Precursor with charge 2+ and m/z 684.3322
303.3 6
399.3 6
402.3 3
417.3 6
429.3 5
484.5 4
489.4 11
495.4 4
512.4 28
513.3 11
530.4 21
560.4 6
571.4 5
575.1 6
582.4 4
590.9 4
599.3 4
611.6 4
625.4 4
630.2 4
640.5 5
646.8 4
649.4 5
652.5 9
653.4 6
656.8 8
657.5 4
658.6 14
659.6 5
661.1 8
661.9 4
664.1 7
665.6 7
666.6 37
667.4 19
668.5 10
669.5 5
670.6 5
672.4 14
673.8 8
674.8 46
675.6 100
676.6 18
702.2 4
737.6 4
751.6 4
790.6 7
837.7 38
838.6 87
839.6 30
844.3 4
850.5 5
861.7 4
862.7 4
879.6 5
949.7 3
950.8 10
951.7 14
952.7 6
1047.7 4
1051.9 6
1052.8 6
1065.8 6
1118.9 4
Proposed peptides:
  SNNTIYN(+0.98)ASVAGR	0.95
PTMs: deamidation on N7
Calculated monoisotopic mass: 1366.6477 Da
Error: +1.6 ppm
Matched intensity: 32%
Backbone bonds with an ion: 6 of 12
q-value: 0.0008
Precursor neutral mass: 1366.650 Da
Residues whose order the peaks leave open: S1-T4, Y6-N7, A11-R13
Ions assigned:
mz,ion
838.6,y8
839.6,y8 iso1
512.4,b5-H2O
530.4,b5
951.7,y9
489.4,y5
560.4,y6
399.3,b4-H2O
303.3,y3
417.3,b4
1065.8,b10
952.7,y9 iso1
879.6,b8
1047.7,b10-H2O
657.5,y7-H2O
402.3,y4

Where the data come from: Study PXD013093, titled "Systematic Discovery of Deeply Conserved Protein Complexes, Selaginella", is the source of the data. The sample was taken from Selaginella moellendorffii. The sample: run type: fraction series; material: green tissue; extract: native protein extract, size exclusion chromatography; fraction: SEC fraction 12. The digesting enzyme was trypsin. Which instrument? Orbitrap Fusion Lumos. Expect fragment mass errors of up to 0.5 m/z.